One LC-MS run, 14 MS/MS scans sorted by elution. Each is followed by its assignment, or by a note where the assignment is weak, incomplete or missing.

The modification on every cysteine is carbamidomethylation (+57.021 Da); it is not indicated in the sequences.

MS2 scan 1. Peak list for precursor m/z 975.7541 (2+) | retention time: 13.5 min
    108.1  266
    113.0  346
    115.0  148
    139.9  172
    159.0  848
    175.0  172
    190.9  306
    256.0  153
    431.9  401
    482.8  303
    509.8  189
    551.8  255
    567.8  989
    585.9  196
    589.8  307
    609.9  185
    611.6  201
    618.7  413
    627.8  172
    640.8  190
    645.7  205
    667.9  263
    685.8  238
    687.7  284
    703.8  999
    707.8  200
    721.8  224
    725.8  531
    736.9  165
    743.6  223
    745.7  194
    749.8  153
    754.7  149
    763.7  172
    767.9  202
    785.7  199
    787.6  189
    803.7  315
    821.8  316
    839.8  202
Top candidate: not identified

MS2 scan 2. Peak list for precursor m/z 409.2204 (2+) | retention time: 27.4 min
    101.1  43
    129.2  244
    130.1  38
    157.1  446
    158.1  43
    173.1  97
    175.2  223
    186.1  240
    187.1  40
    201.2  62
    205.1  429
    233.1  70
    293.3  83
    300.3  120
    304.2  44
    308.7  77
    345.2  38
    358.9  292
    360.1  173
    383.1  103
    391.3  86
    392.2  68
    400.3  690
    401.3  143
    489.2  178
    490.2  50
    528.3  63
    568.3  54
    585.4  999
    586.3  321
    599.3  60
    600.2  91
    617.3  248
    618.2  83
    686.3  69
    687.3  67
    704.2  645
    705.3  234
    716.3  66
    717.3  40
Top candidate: no peptide assigned

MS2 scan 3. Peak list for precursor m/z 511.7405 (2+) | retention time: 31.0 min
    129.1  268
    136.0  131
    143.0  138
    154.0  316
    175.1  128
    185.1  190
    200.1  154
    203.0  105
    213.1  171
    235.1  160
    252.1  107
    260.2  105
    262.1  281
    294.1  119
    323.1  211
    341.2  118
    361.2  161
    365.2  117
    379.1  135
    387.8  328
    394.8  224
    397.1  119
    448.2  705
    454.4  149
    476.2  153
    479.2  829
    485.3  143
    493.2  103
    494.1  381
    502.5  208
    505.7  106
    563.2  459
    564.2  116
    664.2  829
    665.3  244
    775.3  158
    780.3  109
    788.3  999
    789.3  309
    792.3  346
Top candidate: ETQTDSVSR
Certainty: very strong, 99%
Chemical formula: C39H67N13O19 | Precursor mass error: -1.1 ppm | Share of listed intensity explained: 38% | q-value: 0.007 | Residues the ladder does not order: E1-T2
Ion assignments: {"y(1)": 175.1, "a(2)": 203.0, "b(2)-H2O": 213.1, "y(2)": 262.1, "b(3)-H2O": 341.2, "y(3)": 361.2, "y(4)": 448.2, "y(5)": 563.2, "y(5) iso1": 564.2, "y(6)": 664.2, "y(6) iso1": 665.3, "y(7)-NH3": 775.3, "y(7)": 792.3}

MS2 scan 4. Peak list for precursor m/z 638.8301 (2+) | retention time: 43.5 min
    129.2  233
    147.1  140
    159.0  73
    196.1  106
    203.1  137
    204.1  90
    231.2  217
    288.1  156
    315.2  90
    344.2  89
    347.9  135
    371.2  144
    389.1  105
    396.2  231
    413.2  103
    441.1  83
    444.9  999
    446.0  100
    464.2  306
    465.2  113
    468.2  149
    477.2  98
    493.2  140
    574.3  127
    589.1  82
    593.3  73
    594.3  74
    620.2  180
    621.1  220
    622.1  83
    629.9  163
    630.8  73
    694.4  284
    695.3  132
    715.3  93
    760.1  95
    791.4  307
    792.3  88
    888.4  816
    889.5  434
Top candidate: TEGTPPPPGQPAK
Certainty: strong, 95%
Chemical formula: C56H89N15O19 | Precursor mass error: -0.2 ppm | Share of listed intensity explained: 64% | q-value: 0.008 | Residues the ladder does not order: T1-E2, P7-Q10, P11-A12
Ion assignments: {"y(1)": 147.1, "a(2)": 203.1, "b(2)": 231.2, "b(3)": 288.1, "y(3)": 315.2, "y(7) 2+": 347.9, "b(4)-H2O": 371.2, "b(4)": 389.1, "y(8) 2+": 396.2, "y(9) 2+": 444.9, "b(5)-H2O": 468.2, "parent-H2O 2+": 629.9, "y(7)": 694.4, "y(7) iso1": 695.3, "y(8)": 791.4, "y(8) iso1": 792.3, "y(9)": 888.4, "y(9) iso1": 889.5}

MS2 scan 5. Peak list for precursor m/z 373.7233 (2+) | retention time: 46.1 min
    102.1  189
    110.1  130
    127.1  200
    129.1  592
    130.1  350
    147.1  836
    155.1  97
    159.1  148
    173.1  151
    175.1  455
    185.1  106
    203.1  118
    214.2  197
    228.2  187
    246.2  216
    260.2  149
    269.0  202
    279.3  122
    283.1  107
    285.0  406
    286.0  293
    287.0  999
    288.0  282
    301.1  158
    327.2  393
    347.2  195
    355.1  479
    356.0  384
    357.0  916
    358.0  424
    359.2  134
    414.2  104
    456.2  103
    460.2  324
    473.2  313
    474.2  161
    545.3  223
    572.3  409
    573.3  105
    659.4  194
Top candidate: SSVNLVK
Certainty: very strong, 98%
Chemical formula: C32H59N9O11 | Precursor mass error: -1.8 ppm | Share of listed intensity explained: 38% | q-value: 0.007 | Residues the ladder does not order: N4-L5, V6-K7
Ion assignments: {"y(1)-H2O": 129.1, "y(1) or a(2)": 147.1, "b(2)": 175.1, "y(2)-H2O": 228.2, "y(2)": 246.2, "y(5) 2+": 287.0, "y(4)-NH3": 456.2, "y(4)": 473.2, "y(5)": 572.3, "y(5) iso1": 573.3, "y(6)": 659.4}

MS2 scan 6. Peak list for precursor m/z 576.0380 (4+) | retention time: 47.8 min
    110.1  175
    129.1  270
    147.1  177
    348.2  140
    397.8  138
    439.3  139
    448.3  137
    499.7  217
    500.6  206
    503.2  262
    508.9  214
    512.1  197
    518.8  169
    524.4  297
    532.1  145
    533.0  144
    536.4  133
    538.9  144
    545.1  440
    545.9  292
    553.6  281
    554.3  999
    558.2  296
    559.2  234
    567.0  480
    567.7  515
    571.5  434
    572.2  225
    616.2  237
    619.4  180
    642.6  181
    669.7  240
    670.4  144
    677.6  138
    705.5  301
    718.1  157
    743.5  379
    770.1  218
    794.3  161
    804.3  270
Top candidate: none found

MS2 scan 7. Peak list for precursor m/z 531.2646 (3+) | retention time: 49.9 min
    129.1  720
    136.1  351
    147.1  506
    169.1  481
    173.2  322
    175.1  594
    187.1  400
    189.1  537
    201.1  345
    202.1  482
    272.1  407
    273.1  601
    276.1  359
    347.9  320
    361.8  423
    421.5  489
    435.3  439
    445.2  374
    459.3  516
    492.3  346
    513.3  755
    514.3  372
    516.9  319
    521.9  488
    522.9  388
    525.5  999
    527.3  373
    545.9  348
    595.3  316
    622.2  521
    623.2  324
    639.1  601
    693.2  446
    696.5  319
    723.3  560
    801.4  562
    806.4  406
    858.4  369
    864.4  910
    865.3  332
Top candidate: HVRDTLFTSDSGTR
Certainty: weak, 40%
Ion assignments: {"y(1)": 175.1, "y(2)": 276.1, "b(7) 2+": 435.3, "y(9) 2+": 492.3, "parent-H2O 3+": 525.5, "y(6)": 622.2, "y(7)": 723.3}

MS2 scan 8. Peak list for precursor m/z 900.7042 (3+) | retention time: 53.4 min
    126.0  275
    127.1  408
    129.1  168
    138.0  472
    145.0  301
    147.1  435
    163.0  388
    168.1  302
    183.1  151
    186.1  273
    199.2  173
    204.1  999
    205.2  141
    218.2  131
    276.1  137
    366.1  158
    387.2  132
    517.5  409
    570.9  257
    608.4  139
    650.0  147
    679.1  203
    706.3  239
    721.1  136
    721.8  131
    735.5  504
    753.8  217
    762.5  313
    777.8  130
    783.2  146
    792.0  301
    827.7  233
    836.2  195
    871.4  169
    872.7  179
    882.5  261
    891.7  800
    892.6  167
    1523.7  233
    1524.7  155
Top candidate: none found

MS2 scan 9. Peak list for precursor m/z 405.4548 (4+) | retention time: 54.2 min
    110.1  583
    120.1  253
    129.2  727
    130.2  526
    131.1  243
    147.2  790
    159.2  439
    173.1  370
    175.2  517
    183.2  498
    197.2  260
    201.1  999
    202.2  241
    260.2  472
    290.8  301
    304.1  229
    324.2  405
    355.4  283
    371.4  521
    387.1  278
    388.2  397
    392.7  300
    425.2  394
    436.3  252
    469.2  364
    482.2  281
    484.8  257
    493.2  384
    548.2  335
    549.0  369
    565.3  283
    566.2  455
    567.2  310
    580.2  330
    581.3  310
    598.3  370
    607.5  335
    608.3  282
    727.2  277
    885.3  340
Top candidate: VTWHPLSAEEGQHK
Certainty: very strong, 98%
Chemical formula: C72H107N21O22 | Precursor mass error: +0.1 ppm | Share of listed intensity explained: 36% | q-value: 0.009 | Residues the ladder does not order: V1-T2, P5-L6, S7-A8, G11-H13
Ion assignments: {"imm. H": 110.1, "y(1)": 147.2, "imm. W": 159.2, "a(2)": 173.1, "b(2)-H2O": 183.2, "b(2)": 201.1, "b(3)": 387.1, "y(4)": 469.2, "y(10) 2+": 548.2, "y(5)": 598.3, "y(6)": 727.2, "y(8)": 885.3}

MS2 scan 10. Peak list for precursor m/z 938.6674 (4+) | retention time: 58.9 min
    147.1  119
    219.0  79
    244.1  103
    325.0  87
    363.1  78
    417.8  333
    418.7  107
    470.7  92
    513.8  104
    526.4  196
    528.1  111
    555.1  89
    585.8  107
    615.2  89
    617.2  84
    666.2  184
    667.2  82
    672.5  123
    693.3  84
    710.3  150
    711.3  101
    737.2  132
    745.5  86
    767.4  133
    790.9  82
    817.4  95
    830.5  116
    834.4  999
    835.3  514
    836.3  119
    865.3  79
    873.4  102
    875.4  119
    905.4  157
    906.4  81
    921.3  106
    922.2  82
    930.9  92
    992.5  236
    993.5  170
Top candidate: NEASATHCIACQYPNKQNQPTSCVSAPASSETSR
Certainty: strong, 90%
Chemical formula: C150H239N49O58S3 | Precursor mass error: -0.4 ppm | Share of listed intensity explained: 56% | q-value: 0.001 | Residues the ladder does not order: N1-E2, A3-A10, C11-Q12, Y13-V24, P27-A28, S29-E31, T32-R34
Ion assignments: {"b(2)": 244.1, "y(3)": 363.1, "y(8) 2+": 417.8, "b(10) 2+": 528.1, "y(6)": 666.2, "y(6) iso1": 667.2, "b(12) 2+": 672.5, "b(7)-H2O": 693.3, "y(8)-NH3": 817.4, "y(8)": 834.4, "y(8) iso1": 835.3, "y(9)": 905.4, "y(9) iso1": 906.4, "y(10)": 992.5, "y(10) iso1": 993.5}

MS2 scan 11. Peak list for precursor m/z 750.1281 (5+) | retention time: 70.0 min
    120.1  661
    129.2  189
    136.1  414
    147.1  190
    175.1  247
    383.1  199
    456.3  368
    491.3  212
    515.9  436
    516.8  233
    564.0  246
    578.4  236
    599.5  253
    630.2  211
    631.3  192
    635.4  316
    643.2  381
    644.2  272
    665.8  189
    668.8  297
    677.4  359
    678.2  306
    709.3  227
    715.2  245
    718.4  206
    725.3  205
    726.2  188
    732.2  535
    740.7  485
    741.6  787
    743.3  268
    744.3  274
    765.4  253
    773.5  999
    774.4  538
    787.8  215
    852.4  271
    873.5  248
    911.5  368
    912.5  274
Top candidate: unknown

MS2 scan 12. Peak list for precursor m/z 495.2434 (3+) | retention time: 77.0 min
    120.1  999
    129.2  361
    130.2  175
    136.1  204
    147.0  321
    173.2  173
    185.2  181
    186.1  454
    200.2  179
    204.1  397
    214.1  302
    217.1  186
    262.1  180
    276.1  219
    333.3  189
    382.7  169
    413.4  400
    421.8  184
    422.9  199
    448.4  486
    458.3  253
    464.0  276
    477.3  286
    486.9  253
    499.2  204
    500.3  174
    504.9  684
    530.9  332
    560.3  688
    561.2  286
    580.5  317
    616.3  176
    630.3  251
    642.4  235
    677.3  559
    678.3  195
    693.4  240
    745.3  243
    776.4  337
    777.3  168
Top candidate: EAFQLFDRTGDGK
Certainty: strong, 95%
Chemical formula: C65H98N18O22 | Precursor mass error: -1.3 ppm | Share of listed intensity explained: 38% | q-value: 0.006 | Residues the ladder does not order: E1-A2, F3-Q4, F6-R8, T9-D11
Ion assignments: {"imm. F": 120.1, "y(1)-H2O": 129.2, "y(1)": 147.0, "a(2)": 173.2, "y(2)-H2O": 186.1, "y(2)": 204.1, "y(8) 2+": 448.4, "b(4)-H2O": 458.3, "y(5)": 477.3, "y(9) 2+": 504.9, "y(11) 2+": 642.4}

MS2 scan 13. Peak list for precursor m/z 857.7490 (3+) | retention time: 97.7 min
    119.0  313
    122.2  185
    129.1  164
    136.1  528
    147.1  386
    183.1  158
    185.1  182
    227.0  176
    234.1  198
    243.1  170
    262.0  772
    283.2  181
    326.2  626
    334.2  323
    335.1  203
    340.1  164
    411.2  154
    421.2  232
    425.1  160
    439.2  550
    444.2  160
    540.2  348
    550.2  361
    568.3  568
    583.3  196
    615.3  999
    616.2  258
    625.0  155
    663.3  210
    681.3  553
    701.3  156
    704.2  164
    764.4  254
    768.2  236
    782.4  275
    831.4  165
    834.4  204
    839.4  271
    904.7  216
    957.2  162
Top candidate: TCYPLESRPTLSLATITDEEM[Oxidation]K
Certainty: weak, 40%
Ion assignments: {"y(1)-H2O": 129.1, "imm. Y": 136.1, "y(1)": 147.1, "a(2)": 234.1, "b(2)": 262.0, "y(5) 2+": 334.2, "b(3)": 425.1, "b(6)": 764.4, "y(6)": 768.2, "y(16) 2+": 904.7}

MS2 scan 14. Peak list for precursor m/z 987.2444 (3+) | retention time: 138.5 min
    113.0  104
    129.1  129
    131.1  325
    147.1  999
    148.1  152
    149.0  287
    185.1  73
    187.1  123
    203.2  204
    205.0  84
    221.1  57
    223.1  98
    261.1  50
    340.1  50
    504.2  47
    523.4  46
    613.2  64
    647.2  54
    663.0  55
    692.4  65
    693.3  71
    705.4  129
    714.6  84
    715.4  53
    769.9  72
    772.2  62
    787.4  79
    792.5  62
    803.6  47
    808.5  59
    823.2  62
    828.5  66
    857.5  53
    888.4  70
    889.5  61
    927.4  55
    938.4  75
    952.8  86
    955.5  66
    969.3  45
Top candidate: unknown

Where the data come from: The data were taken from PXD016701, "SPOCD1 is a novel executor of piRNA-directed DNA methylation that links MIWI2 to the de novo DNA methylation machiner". Organism(s): Mus musculus. Sample details: material: foetal testis; time: embryonic day 16.5; genotype: Spocd1 HA-tagged (Spocd1HA/+); treatment: benzonase; extract: anti-HA immunoprecipitation. Proteins were proteolysed with trypsin. Instrument: Orbitrap Fusion Lumos, HCD. Fragment masses are of low resolution, good to about 0.5 m/z.